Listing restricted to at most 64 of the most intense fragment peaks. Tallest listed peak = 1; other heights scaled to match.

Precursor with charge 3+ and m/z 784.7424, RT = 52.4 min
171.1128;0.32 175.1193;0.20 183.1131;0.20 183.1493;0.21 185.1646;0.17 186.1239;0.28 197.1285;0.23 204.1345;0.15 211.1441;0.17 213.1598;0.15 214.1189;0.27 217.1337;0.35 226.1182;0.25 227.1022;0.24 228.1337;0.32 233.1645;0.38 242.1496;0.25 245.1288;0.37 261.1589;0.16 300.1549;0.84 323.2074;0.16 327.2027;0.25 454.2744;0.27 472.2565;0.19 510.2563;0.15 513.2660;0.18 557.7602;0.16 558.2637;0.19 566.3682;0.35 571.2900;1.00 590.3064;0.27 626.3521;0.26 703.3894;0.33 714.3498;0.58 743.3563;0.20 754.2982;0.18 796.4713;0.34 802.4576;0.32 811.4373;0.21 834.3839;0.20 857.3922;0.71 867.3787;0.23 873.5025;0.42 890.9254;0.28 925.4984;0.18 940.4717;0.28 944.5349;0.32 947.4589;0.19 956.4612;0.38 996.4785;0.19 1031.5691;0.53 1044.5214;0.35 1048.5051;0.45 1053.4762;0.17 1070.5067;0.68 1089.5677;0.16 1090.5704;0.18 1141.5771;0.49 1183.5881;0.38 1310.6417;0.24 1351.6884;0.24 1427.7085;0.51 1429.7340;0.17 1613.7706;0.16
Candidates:
1) LGEINVIGEPFLNVNC[Carbamidomethyl]EHIK[Carbamidomethyl]	possible, 50%
2) LGEINVIGEPFLNVNC[Carbamidomethyl]EH[Carbamidomethyl]IK	unlikely, 20%
The fragments leave the site open.
Annotation, taking the likeliest candidate:
300.1549 → b3
857.3922 → y6
1070.5067 → y8
1427.7085 → y11
1183.5881 → y9
956.4612 → y7
171.1128 → b2
186.1239 → y1-18
454.2744 → y3
626.3521 → b6
327.2027 → internal INV
743.3563 → y5
472.2565 → internal PFLN
925.4984 → b9
1053.4762 → y8-17
1613.7706 → y13
510.2563 → b5-17
204.1345 → y1

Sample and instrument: Taxon: Homo sapiens. Recorded for this sample: strain: HEK293T; material: cells; treatment: paclitaxel (mitotic arrest); time: mitosis; medium: DMEM with 10% fetal bovine serum; extract: anti-FLAG immunoprecipitation, in-gel digest. enzyme=trypsin. Instrument: Q Exactive HF; fragmentation: HCD.